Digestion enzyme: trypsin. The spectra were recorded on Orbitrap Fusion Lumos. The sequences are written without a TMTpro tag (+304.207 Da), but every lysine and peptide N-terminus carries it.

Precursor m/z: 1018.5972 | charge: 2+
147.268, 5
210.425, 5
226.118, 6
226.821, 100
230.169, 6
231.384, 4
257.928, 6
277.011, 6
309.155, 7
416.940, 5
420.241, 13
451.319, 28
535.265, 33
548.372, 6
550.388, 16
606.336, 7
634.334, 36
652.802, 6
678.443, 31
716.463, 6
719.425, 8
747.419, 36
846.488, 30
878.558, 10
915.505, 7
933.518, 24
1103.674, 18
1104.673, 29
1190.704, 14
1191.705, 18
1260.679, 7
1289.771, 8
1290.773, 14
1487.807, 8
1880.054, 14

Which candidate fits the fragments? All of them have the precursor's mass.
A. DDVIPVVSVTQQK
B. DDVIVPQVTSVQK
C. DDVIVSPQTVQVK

It is C, DDVIVSPQTVQVK.

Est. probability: 0.99
Peak identities: 634.334 (b3), 747.419 (b4), 535.265 (b2), 678.443 (y3), 846.488 (b5), 451.319 (y1), 933.518 (b6), 1103.674 (y7), 1191.705 (y8 M+1), 550.388 (y2), 1190.704 (y8), 420.241 (b1), 878.558 (y5), 719.425 (a4), 1289.771 (y9), 606.336 (a3), 915.505 (b6-H2O), 226.118 (int(PQ))